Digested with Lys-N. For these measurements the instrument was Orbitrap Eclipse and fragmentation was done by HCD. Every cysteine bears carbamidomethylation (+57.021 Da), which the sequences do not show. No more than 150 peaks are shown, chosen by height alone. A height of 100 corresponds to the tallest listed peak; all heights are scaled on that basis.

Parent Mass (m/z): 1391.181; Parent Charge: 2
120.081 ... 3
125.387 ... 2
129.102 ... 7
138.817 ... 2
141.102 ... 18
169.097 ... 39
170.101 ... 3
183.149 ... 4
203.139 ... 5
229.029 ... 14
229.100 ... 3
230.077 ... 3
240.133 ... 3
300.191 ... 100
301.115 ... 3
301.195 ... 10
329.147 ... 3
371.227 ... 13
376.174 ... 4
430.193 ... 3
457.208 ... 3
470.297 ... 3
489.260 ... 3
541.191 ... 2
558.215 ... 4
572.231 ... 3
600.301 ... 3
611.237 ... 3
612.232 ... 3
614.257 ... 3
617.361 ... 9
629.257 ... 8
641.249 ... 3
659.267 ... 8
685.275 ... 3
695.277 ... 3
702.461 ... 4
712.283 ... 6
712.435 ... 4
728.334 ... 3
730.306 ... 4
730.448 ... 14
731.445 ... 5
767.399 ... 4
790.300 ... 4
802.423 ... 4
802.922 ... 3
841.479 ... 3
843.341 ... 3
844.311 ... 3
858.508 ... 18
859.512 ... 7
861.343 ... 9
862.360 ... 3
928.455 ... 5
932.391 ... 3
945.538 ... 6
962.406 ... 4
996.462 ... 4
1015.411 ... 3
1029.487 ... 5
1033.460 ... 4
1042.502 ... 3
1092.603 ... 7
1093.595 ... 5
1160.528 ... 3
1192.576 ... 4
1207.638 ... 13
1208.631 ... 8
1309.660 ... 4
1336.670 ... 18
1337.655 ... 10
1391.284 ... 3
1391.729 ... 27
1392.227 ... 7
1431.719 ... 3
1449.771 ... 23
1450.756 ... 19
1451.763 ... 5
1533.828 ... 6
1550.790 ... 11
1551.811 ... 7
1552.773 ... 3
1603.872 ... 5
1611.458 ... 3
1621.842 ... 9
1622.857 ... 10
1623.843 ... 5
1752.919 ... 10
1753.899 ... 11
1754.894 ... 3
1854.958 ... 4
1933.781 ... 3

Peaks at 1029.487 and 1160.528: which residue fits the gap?
Here the gap is 131.041, a match for methionine (M) with its residue mass of 131.040.

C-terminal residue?
Leucine or isoleucine, written L/I.

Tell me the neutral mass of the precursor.
Result 2780.347 Da; calc: (m/z − 1.00728) × 2.

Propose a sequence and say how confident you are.
  KIVEFLQSFDEITAMTGDGVNDAPAL, probability 0.99

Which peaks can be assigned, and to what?
immonium F	120.081
int AP-CO	141.102
int AP	169.097
int AP iso1	170.101
y2	203.139
int ND	230.077
int APA	240.133
y3	300.191
int NDA	301.115
y3 iso1	301.195
int VND	329.147
y4	371.227
b4	470.297
y6	600.301
b5	617.361
b6-H2O	712.435
b6	730.448
b6 iso1	731.445
b13-NH3++	767.399
b14-H2O++	802.423
b14-H2O++ iso1	802.922
b7-NH3	841.479
b7	858.508
b7 iso1	859.512
y10	928.455
b8	945.538
y11	1029.487
b9	1092.603
y12	1160.528
b10	1207.638
b11	1336.670
b12	1449.771
b13	1550.790
b14	1621.842
b14 iso1	1622.857
b15	1752.919

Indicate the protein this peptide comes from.
Sarcoplasmic/endoplasmic reticulum calcium ATPase 2 (ATP2A2, P16615), residues 685 to 710.